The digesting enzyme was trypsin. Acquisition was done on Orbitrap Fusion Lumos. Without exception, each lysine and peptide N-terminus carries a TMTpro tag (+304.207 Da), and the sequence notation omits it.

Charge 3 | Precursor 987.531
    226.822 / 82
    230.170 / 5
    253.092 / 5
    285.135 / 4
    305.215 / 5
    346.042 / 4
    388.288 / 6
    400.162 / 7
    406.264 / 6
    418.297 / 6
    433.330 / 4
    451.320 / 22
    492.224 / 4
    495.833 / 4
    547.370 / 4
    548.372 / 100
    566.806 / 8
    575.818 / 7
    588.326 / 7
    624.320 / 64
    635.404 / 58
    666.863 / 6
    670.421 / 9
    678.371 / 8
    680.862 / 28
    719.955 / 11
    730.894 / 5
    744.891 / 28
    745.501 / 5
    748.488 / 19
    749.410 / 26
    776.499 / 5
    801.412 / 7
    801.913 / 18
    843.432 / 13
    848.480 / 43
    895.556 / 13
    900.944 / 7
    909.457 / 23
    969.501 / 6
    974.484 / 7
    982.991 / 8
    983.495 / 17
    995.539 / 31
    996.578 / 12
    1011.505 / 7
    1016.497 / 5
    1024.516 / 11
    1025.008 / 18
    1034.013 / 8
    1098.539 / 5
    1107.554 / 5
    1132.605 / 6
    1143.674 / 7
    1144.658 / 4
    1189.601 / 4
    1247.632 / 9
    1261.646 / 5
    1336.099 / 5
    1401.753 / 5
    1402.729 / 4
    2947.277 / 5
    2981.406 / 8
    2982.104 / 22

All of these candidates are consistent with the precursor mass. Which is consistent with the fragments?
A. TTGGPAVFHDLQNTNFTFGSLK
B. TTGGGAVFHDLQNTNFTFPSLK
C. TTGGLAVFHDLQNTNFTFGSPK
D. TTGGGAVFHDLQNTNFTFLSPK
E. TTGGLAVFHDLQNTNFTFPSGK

(D)

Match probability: 0.99
Peak identities: 548.37 is y2 | 624.32 is b10(2+) | 635.40 is y3 | 848.48 is b7 | 995.54 is b8 | 680.86 is b11(2+) | 744.89 is b12(2+) | 749.41 is b6 | 909.46 is b15(2+) | 451.32 is y1 | 748.49 is y4 | 801.91 is b13(2+) | 1025.01 is b17-NH3(2+) | 983.50 is b16(2+) isotope | 895.56 is y5 | 843.43 is b14-H2O(2+) | 1024.52 is b17-H2O(2+) | 1247.63 is b10 | 982.99 is b16(2+) | 678.37 is b5 | 566.81 is b9(2+) | 900.94 is b15-NH3(2+) | 974.48 is b16-NH3(2+) | 1143.67 is y7 | 400.16 is internal FHD | 406.26 is b1 | 1132.61 is b9 | 1098.54 is b18-NH3(2+) | 253.09 is internal HD | 305.22 is whole tag | 285.14 is internal FH